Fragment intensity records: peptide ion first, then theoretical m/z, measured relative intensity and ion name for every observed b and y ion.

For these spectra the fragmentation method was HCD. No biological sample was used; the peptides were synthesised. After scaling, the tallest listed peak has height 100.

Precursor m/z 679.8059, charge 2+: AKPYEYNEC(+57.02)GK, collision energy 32
147.113[3] y1
200.139[30] b2
204.134[7] y2
364.165[15] y3
493.208[7] y4
531.714[2] y8^2
580.240[100] y9^2
607.250[14] y5
644.287[8] y10^2
770.314[27] y6
899.356[39] y7
1062.420[31] y8
1159.472[94] y9

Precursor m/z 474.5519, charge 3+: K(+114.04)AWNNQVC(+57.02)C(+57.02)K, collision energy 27
147.113[6] y1
234.091[2] y3^2
250.634[2] b3^2
283.625[4] y4^2
307.143[20] y2
307.656[2] b4^2
314.182[20] b2
347.654[5] y5^2
364.677[32] b5^2
428.707[7] b6^2
467.174[100] y3
500.262[11] b3
566.242[68] y4
614.305[19] b4
694.301[13] y5
728.347[11] b5
808.344[4] y6
856.406[11] b6

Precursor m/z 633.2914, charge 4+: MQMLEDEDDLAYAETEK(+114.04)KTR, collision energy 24
260.106[10] b2
391.147[11] b3
413.882[5] y9^3
437.561[3] y10^3
438.749[2] y6^2
475.256[4] y11^3
503.270[6] y7^2
504.231[10] b4
513.599[1] y12^3
538.788[23] y8^2
620.320[78] y9^2
655.839[100] y10^2
712.381[25] y11^2
714.006[1] y17^3
748.300[10] b6
757.686[3] y18^3
769.894[22] y12^2
827.408[27] y13^2
876.490[2] y6
877.343[4] b7
891.929[3] y14^2
949.442[7] y15^2
992.370[2] b8
1013.964[5] y16^2
1070.506[1] y17^2
1076.569[2] y8
1107.397[26] b9
1220.481[2] b10
1291.518[2] b11

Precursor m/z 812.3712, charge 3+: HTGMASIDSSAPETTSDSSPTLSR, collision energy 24
175.119[3] y1
239.114[3] b2
262.151[9] y2
287.171[2] y5^2
349.668[3] b7^2
375.235[2] y3
407.182[7] b8^2
427.176[2] b4
450.698[3] b9^2
476.283[1] y4
494.214[1] b10^2
498.213[6] b5
525.757[1] y10^2
529.732[1] b11^2
573.336[29] y5
576.281[3] y11^2
578.259[2] b12^2
585.245[5] b6
642.780[1] b13^2
660.367[16] y6
689.328[100] y13^2
693.304[4] b14^2
698.329[7] b7
724.847[8] y14^2
743.828[1] b15^2
747.400[20] y7
862.427[22] y8
888.373[2] b18^2
900.388[5] b9
949.458[35] y9
987.420[9] b10
1050.506[19] y10
1058.457[72] b11
1151.554[14] y11
1280.596[4] y12
1284.552[7] b13
1377.649[34] y13
1385.600[2] b14

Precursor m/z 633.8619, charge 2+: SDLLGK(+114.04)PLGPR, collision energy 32
203.066[8] b2
272.172[3] y2
316.150[34] b3
329.193[7] y3
391.238[2] y6^2
419.748[2] y7^2
429.234[3] b4
442.277[1] y4
476.290[7] y8^2
486.256[2] b5
532.832[3] y9^2
539.330[57] y5
728.394[5] b6
781.468[12] y6
838.489[100] y7
951.573[31] y8
1064.657[3] y9

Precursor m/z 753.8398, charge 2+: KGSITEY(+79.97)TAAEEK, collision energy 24
147.113[43] y1
186.124[14] b2
273.156[5] b3
276.155[93] y2
386.240[50] b4
405.198[28] y3
476.235[19] y4
487.287[8] b5
547.272[5] y5
551.744[6] b10^2
616.330[8] b6
648.320[13] y6
680.787[7] b12^2
689.792[12] y12^2
859.360[9] b7
891.350[23] y7
960.407[6] b8
1020.392[24] y8
1031.444[36] b9
1102.482[45] b10
1121.440[86] y9
1231.524[100] b11
1234.524[14] y10
1321.556[22] y11
1360.567[58] b12
1378.577[61] y12

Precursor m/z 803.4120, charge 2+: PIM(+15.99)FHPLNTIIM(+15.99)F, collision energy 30
166.086[3] y1
211.144[12] b2
313.122[100] y2
358.180[12] b3
426.206[30] y3
483.747[11] b8^2
505.248[6] b4
534.271[66] b9^2
590.813[25] b10^2
642.307[38] b5
647.355[12] b11^2
852.444[7] b7
966.487[8] b8
1067.534[24] b9
1180.618[36] b10
1293.702[29] b11

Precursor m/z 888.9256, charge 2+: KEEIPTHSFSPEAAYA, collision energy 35
253.118[100] y2
258.145[27] b2
324.155[7] y3
387.187[29] b3
395.193[5] y4
461.735[15] b8^2
500.271[50] b4
535.269[6] b9^2
578.785[37] b10^2
621.288[24] y6
627.312[11] b11^2
639.293[27] y12^2
691.833[56] b12^2
698.372[8] b6
708.320[5] y7
727.352[64] b13^2
762.870[41] b14^2
835.431[21] b7
844.402[6] b15^2
855.388[5] y8
922.463[8] b8
1069.531[15] b9
1079.479[3] y10
1156.563[32] b10
1277.580[8] y12
1382.659[3] b12